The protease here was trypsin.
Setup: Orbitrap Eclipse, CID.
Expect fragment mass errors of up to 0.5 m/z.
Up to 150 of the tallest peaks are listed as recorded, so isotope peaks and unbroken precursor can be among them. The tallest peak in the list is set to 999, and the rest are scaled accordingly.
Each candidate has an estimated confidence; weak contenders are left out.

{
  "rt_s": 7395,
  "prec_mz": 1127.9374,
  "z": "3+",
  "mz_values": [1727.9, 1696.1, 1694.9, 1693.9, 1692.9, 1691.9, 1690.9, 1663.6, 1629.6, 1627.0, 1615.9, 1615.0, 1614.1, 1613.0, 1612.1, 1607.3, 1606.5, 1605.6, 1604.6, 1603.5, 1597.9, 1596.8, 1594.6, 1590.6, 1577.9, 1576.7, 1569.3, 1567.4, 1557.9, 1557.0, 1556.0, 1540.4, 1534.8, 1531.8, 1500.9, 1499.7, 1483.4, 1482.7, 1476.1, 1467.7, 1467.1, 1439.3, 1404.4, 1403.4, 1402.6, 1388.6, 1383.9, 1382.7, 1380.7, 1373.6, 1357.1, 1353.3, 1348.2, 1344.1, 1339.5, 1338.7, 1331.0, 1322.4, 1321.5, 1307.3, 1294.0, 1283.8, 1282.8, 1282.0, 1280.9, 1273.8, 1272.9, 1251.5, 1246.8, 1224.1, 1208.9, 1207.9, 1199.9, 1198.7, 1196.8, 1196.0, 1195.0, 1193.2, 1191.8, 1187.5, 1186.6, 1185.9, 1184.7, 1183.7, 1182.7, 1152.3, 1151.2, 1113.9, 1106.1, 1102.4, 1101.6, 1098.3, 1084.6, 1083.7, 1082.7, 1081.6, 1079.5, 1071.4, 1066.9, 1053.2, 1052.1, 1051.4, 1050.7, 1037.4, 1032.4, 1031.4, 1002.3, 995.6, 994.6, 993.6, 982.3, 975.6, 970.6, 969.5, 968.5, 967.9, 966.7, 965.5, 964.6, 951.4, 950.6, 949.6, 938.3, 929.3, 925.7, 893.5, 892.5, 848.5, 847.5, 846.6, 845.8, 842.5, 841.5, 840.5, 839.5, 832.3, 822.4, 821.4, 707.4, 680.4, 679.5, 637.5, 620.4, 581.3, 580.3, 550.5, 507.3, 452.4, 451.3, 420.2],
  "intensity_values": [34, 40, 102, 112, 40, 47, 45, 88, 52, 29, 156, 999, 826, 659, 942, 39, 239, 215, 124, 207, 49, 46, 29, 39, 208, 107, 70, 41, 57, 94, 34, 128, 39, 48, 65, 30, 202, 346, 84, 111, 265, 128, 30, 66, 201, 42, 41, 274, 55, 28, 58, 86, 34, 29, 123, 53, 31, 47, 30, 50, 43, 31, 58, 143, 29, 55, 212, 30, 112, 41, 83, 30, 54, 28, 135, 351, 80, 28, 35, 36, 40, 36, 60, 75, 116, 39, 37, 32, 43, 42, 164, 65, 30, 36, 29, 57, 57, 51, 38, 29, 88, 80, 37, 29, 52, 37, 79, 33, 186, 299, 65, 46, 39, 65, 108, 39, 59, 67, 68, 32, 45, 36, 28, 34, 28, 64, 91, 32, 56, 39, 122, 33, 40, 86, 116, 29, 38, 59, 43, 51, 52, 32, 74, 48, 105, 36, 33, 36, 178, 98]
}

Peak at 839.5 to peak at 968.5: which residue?
Gap 129.0: glutamate (E), residue mass 129.0.

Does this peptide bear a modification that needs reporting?
Yes, this peptide has a TMTpro tag on the N-terminus, carbamidomethylation on C9, carbamidomethylation on C23 and a TMTpro tag on K26.

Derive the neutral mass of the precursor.
Neutral mass: 3380.790 Da; formula: (m/z − 1.00728) × 3.

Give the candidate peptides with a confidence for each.
(tmtpro)-DSLSNATPC(cam)AVLRPSGAVVTLEC(cam)VEK(tmtpro)
How sure: 99%

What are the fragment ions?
{"420.2": "b1 or y4^2", "451.3": "y1", "452.4": "y1+i", "507.3": "b2", "580.3": "y2", "581.3": "y2+i", "620.4": "b3", "707.4": "b4", "839.5": "y4", "845.8": "b13^2", "892.5": "b6", "893.5": "b6+i", "968.5": "y5", "969.5": "y5+i", "993.6": "b7", "994.6": "b7+i", "1081.6": "y6", "1082.7": "y6+i", "1182.7": "y7", "1183.7": "y7+i", "1195.0": "y19^2", "1402.6": "b11-H2O", "1577.9": "y12-H2O"}

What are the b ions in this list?
b2, b3, b4, b6, b7 and b13.

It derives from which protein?
Nitric oxide synthase-interacting protein (NOSIP, Q9Y314), residues 228 to 253.

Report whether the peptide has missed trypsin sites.
Count: 0.